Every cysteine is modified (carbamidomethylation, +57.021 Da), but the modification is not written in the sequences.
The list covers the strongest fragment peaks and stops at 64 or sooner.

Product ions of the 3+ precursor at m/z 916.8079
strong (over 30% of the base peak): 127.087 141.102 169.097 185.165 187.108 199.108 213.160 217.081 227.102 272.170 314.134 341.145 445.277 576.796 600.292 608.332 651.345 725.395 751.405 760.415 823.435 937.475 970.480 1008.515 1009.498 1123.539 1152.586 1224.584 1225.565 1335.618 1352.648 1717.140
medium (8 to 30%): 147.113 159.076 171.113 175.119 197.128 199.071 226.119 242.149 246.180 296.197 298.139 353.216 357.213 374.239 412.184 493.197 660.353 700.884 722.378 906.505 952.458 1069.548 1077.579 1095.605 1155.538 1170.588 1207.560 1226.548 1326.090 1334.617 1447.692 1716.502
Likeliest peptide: LVGTVNAGEEVTLLQTDANTNYAQVK, 99%
Elemental formula: C118H194N32O43 | Calculated monoisotopic mass: 2747.3978 Da | Intensity explained: 47% | Protein: Uncharacterized protein YgiM (ygiM, P0ADU0) | Position in protein: 46-71 | Organism: Escherichia coli | Observed mass: 2747.402 Da | Order not shown by the fragments: L1-V2, G3-E10
Fragment matches: y1 +K at 147.113, y2 +V at 246.180, y3 +Q at 374.239, y4 +A at 445.277, y5 +Y at 608.332, y6 +N at 722.378, y7 +T at 823.435, y8 +N at 937.475, y9 +A at 1008.515, y10 +D at 1123.539, y11 +T at 1224.584, y12 +Q at 1352.648, b2 +LV at 213.160, b10 at 970.480, b11 +V at 1069.548, b12 +T at 1170.588, y3-NH3 at 357.213, y11-NH3 at 1207.560, y12-H2O at 1334.617, y12-NH3 at 1335.618, y13-H2O at 1447.692, b4-H2O at 353.216, b10-H2O at 952.458, b12-H2O at 1152.586, a2 at 185.165, int GT at 159.076, int TD-H2O at 199.071, int TD at 217.081, int LQ at 242.149

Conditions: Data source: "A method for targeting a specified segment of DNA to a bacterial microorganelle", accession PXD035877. Organism(s): Escherichia coli. Enzymatic digestion was performed using trypsin. The data were collected using HCD fragmentation.